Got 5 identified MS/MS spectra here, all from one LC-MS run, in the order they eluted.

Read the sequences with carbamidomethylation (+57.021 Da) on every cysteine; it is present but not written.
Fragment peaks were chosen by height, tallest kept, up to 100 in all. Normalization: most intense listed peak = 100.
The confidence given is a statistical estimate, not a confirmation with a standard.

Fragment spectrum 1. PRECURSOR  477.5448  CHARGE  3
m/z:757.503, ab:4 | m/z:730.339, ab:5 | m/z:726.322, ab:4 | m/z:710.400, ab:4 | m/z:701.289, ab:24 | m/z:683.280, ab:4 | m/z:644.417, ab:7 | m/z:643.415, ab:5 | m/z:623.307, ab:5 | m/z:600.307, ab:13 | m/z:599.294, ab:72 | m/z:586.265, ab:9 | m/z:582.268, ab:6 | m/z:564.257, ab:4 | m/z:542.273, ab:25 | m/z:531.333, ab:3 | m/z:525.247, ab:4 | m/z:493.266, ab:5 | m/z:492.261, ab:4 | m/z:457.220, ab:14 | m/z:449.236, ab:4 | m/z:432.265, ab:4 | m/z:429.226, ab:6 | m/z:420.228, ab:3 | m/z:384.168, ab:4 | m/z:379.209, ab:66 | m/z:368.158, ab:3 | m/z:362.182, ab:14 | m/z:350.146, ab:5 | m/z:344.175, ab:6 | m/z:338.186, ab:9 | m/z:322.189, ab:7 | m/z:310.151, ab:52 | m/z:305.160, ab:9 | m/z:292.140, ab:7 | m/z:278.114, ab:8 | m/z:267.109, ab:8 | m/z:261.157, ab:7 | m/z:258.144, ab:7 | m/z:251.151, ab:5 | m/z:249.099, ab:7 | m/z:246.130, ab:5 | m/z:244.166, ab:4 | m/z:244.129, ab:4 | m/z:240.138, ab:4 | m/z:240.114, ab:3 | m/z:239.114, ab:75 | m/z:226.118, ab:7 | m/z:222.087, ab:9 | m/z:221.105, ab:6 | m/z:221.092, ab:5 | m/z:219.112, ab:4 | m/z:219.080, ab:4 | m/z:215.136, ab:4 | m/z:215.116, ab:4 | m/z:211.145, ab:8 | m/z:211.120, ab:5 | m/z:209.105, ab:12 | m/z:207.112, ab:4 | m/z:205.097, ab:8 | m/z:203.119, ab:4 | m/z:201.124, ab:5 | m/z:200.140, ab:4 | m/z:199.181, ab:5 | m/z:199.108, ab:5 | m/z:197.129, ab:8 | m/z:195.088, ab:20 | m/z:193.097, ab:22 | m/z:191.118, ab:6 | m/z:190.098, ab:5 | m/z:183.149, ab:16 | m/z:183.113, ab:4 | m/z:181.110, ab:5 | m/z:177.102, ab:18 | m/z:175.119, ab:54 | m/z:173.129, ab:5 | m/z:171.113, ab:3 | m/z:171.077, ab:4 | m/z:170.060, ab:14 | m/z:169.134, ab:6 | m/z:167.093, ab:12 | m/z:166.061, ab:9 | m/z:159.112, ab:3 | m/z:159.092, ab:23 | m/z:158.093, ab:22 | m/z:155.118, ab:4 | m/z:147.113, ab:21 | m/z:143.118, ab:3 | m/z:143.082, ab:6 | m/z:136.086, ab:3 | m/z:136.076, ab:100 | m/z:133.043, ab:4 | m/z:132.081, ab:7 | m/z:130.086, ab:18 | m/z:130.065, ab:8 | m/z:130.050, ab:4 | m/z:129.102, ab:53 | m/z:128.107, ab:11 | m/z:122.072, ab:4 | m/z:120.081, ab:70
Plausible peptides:
1) THAFEDMGYGFR (confidence 99%)
Modifications: none; Mass error: +2.9 ppm; Intensity explained: 60%; Backbone bonds with an ion: 10 of 11
Assignments: 175.119 = y1; 322.189 = y2; 379.209 = y3; 542.273 = y4; 599.294 = y5; 730.339 = y6; 239.114 = b2; 310.151 = b3; 457.220 = b4; 586.265 = b5; 701.289 = b6; 158.093 = y1-NH3; 305.160 = y2-NH3; 362.182 = y3-NH3; 525.247 = y4-NH3; 582.268 = y5-NH3; 221.105 = b2-H2O; 292.140 = b3-H2O; 683.280 = b6-H2O; 211.120 = a2; 429.226 = a4; 177.102 = int. GF-CO; 181.110 = int. HA-CO; 191.118 = int. AF-CO; 193.097 = int. GY-CO; 205.097 = int. GF; 209.105 = int. HA; 219.112 = int. AF; 221.092 = int. GY; 278.114 = int. GYG; 368.158 = int. YGF; 120.081 = F immonium; 136.076 = Y immonium

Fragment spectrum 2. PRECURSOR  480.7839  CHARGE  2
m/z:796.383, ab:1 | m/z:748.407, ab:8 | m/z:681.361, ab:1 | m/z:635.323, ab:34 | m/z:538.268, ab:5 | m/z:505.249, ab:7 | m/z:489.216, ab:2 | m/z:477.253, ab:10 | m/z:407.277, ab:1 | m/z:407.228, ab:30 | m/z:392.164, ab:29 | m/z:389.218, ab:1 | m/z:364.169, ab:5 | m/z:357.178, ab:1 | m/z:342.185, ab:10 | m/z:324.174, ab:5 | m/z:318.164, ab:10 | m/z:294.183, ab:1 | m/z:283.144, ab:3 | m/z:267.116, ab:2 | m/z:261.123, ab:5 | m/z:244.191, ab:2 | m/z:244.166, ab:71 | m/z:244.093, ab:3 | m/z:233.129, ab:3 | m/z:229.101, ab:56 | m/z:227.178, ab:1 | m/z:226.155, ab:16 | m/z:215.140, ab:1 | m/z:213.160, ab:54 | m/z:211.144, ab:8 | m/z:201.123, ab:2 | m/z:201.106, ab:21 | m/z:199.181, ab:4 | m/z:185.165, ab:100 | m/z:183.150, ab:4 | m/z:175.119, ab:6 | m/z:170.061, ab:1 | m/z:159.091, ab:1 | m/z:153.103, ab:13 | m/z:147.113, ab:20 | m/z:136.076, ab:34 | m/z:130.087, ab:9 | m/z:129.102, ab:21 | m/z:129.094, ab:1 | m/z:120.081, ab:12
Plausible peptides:
1) IVIPMYPK (confidence 99%)
Modifications: none; Mass error: +1.9 ppm; Intensity explained: 87%; Backbone bonds with an ion: 6 of 7
Assignments: 147.113 = y1; 244.166 = y2; 407.228 = y3; 538.268 = y4; 635.323 = y5; 318.164 = y5^2; 748.407 = y6; 213.160 = b2; 129.102 = y1-H2O; 130.087 = y1-NH3; 226.155 = y2-H2O; 389.218 = y3-H2O; 261.123 = y4-NH3^2; 185.165 = a2; 183.150 = int. IP-CO; 201.106 = int. PM-CO; 211.144 = int. IP; 229.101 = int. PM; 342.185 = int. IPM; 392.164 = int. PMY; 489.216 = int. PMYP; 505.249 = int. IPMY; 136.076 = Y immonium

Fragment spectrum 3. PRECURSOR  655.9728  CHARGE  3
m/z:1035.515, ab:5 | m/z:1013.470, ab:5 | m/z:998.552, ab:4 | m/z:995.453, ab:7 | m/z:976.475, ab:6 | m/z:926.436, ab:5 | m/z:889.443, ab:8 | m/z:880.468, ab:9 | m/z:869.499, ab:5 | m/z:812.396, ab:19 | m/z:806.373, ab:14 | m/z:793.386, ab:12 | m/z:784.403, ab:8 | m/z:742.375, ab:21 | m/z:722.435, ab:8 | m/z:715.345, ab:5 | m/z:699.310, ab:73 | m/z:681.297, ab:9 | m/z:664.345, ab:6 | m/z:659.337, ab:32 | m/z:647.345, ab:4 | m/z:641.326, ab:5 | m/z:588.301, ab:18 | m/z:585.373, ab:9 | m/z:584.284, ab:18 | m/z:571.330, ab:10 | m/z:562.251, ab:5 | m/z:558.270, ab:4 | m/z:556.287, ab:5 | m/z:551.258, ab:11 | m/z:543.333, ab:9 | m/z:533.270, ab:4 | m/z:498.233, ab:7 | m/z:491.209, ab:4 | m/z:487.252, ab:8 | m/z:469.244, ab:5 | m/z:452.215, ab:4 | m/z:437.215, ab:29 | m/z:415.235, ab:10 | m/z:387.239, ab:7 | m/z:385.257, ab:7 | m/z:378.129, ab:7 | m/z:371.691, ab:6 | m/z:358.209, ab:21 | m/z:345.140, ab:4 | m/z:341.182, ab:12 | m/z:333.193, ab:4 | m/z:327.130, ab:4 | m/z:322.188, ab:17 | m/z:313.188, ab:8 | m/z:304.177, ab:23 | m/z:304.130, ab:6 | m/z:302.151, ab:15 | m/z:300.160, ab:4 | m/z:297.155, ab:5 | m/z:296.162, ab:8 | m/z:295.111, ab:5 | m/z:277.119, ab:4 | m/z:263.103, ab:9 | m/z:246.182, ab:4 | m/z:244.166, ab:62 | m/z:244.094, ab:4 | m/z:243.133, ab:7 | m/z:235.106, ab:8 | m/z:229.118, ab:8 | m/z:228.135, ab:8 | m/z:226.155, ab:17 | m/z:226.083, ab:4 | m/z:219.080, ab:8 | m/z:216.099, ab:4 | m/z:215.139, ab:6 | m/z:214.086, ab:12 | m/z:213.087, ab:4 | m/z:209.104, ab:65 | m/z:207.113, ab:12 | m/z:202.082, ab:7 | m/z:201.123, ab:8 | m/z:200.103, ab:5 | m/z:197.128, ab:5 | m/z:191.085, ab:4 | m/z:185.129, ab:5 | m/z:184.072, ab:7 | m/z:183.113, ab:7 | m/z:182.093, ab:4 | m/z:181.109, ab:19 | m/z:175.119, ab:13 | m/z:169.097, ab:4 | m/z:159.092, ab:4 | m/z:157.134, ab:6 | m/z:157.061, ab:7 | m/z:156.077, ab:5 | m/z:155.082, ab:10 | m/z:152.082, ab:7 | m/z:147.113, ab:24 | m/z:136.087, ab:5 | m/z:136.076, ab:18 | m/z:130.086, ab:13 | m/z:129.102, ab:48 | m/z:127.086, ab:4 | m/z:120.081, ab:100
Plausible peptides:
1) HAIDFDLNSFM[+15.9949]ATENPK (confidence 99%)
Modifications: oxidation on M11; Mass error: +1.4 ppm; Intensity explained: 72%; Backbone bonds with an ion: 15 of 16
Assignments: 147.113 = y1; 244.166 = y2; 358.209 = y3; 487.252 = y4; 588.301 = y5; 659.337 = y6; 806.373 = y7; 209.104 = b2; 322.188 = b3; 437.215 = b4; 584.284 = b5; 699.310 = b6; 812.396 = b7; 926.436 = b8; 1013.470 = b9; 129.102 = y1-H2O; 130.086 = y1-NH3; 226.155 = y2-H2O; 341.182 = y3-NH3; 469.244 = y4-H2O; 641.326 = y6-H2O; 742.375 = y7-CH4SO; 889.443 = y8-CH4SO; 976.475 = y9-CH4SO; 304.177 = b3-H2O; 681.297 = b6-H2O; 995.453 = b9-H2O; 498.233 = b9-H2O^2; 181.109 = a2; 556.287 = a5; 784.403 = a7; 157.134 = int. AI-CO; 184.072 = int. NS-H2O; 185.129 = int. AI; 191.085 = int. M[+15.9949]A-CO; 201.123 = int. ID-CO; 202.082 = int. NS; 207.113 = int. SF-CO; 216.099 = int. EN-CO; 219.080 = int. M[+15.9949]A; 226.083 = int. EN-H2O; 228.135 = int. LN; 229.118 = int. ID; 235.106 = int. SF; 244.094 = int. EN; 263.103 = int. DF; 295.111 = int. FM[+15.9949]; 327.130 = int. TEN-H2O; 345.140 = int. TEN; 378.129 = int. DFD; 120.081 = F immonium
Likely co-fragmented peptide: HGVQELEIELQSQLSKK [z=3] - 551.258 = b5; 664.345 = b6; 793.386 = b7; 1035.515 = b9

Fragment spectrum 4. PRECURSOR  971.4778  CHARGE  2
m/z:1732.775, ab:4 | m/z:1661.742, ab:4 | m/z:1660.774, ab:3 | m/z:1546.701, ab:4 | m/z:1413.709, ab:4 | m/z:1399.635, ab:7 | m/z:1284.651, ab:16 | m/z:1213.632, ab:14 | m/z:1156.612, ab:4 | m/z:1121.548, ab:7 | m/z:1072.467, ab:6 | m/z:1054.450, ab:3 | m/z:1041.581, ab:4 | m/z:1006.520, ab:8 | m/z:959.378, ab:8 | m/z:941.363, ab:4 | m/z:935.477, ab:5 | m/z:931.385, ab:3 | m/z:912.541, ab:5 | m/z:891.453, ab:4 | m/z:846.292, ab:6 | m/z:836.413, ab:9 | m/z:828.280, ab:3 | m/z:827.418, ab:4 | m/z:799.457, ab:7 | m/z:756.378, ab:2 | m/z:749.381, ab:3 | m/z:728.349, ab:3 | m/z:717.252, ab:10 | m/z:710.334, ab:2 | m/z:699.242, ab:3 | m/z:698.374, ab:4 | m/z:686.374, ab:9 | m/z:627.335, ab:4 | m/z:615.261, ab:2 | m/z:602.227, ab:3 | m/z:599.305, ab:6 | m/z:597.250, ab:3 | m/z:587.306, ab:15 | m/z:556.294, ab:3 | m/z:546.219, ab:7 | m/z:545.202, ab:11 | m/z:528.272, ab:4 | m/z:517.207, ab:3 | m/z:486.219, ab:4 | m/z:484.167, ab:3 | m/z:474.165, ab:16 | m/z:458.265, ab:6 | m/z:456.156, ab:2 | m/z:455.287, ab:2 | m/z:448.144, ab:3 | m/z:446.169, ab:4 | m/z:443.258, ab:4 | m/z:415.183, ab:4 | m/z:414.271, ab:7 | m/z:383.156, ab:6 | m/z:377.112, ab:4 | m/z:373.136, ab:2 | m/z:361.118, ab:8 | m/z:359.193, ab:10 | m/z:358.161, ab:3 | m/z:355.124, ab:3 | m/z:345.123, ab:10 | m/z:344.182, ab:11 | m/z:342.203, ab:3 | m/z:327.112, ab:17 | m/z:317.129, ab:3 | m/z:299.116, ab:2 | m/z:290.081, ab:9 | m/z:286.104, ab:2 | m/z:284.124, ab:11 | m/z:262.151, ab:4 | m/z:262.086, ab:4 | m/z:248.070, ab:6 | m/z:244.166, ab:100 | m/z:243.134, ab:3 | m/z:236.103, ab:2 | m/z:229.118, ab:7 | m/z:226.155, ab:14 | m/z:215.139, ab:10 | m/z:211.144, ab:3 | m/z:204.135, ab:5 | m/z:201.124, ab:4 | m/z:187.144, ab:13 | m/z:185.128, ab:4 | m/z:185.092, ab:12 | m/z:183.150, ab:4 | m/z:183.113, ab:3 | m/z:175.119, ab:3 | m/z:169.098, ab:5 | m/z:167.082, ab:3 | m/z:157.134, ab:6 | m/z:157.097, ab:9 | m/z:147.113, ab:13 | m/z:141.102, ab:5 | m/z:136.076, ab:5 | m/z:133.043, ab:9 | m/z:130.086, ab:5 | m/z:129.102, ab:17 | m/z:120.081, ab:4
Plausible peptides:
1) LAPSCEAGDELLVEVDPK (confidence 99%)
Modifications: only the fixed ones; Mass error: +0.5 ppm; Intensity explained: 49%; Backbone bonds with an ion: 14 of 17
Assignments: 147.113 = y1; 244.166 = y2; 359.193 = y3; 458.265 = y4; 587.306 = y5; 686.374 = y6; 799.457 = y7; 912.541 = y8; 1041.581 = y9; 1156.612 = y10; 1213.632 = y11; 1413.709 = y13; 1660.774 = y15; 185.128 = b2; 129.102 = y1-H2O; 130.086 = y1-NH3; 226.155 = y2-H2O; 157.134 = a2; 327.112 = int. PSC-H2O; 342.203 = int. LVE; 345.123 = int. PSC; 358.161 = int. DEL; 361.118 = int. CEA; 373.136 = int. EAGD; 377.112 = int. SCE; 415.183 = int. GDEL; 455.287 = int. ELLV; 474.165 = int. PSCE; 545.202 = int. PSCEA; 602.227 = int. PSCEAG; 133.043 = C(cam) immonium

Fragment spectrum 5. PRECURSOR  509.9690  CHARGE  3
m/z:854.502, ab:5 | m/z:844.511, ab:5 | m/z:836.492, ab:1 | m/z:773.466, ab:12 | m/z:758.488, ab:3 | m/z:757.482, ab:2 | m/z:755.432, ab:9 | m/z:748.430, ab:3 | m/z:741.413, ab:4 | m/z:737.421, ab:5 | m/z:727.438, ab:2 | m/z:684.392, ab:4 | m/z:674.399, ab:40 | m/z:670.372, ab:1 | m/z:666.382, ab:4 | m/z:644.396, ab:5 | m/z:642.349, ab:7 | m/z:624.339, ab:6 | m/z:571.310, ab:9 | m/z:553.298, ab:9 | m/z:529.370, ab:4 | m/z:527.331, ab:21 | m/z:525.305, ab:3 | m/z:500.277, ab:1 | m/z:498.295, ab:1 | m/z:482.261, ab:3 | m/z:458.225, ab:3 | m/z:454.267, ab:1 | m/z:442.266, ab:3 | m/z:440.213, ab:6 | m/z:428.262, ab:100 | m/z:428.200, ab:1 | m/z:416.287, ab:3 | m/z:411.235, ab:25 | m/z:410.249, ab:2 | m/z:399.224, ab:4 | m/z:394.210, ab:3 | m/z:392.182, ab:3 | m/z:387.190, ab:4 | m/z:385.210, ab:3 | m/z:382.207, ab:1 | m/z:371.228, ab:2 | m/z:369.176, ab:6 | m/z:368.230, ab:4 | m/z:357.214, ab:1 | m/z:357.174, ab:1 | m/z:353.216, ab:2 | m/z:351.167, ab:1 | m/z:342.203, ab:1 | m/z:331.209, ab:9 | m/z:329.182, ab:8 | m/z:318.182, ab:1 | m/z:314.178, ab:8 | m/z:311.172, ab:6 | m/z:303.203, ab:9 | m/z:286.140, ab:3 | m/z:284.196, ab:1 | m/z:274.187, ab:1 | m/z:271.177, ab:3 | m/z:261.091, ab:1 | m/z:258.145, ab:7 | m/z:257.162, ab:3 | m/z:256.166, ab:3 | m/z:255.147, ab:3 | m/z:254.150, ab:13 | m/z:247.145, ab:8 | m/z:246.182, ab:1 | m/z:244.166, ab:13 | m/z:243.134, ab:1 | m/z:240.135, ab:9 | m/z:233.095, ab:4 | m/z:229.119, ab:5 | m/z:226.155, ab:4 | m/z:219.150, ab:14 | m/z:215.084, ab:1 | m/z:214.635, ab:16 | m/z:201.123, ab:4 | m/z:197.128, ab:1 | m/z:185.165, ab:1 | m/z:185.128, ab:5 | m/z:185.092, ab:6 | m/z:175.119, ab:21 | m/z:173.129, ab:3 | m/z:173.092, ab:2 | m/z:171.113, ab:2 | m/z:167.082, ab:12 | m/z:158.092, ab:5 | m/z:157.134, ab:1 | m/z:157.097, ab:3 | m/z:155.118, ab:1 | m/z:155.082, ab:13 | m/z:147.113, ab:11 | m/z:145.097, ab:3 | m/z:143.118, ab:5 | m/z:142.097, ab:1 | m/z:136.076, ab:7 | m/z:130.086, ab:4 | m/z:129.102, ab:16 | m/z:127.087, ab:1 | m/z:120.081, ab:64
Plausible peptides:
1) EKEIAIAVFVPGVR (confidence 99%)
Modifications: none; Mass error: +2.0 ppm; Intensity explained: 73%; Backbone bonds with an ion: 12 of 13
Assignments: 175.119 = y1; 274.187 = y2; 331.209 = y3; 428.262 = y4; 214.635 = y4^2; 527.331 = y5; 674.399 = y6; 773.466 = y7; 844.511 = y8; 258.145 = b2; 387.190 = b3; 500.277 = b4; 571.310 = b5; 684.392 = b6; 755.432 = b7; 854.502 = b8; 158.092 = y1-NH3; 257.162 = y2-NH3; 314.178 = y3-NH3; 410.249 = y4-H2O; 411.235 = y4-NH3; 240.135 = b2-H2O; 369.176 = b3-H2O; 185.092 = b3-H2O^2; 482.261 = b4-H2O; 553.298 = b5-H2O; 666.382 = b6-H2O; 737.421 = b7-H2O; 836.492 = b8-H2O; 727.438 = a7; 127.087 = int. PG-CO; 129.102 = int. GV-CO; 143.118 = int. AV-CO; 155.082 = int. PG; 157.097 = int. GV; 157.134 = int. IA-CO; 171.113 = int. AV; 185.128 = int. IA; 197.128 = int. VP; 219.150 = int. VF-CO; 243.134 = int. EI; 247.145 = int. VF; 254.150 = int. VPG; 256.166 = int. AIA; 284.196 = int. IAV; 318.182 = int. AVF; 353.216 = int. VPGV; 371.228 = int. KEI; 442.266 = int. KEIA; 120.081 = F immonium

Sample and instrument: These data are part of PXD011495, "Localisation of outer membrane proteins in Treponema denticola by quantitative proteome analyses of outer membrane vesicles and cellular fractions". Sample organism: Treponema denticola ATCC 35405. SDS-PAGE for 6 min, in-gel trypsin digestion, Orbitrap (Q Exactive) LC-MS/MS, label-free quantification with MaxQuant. The sample: strain: ATCC 35405. The digestion used trypsin. These are HCD spectra acquired on Q Exactive.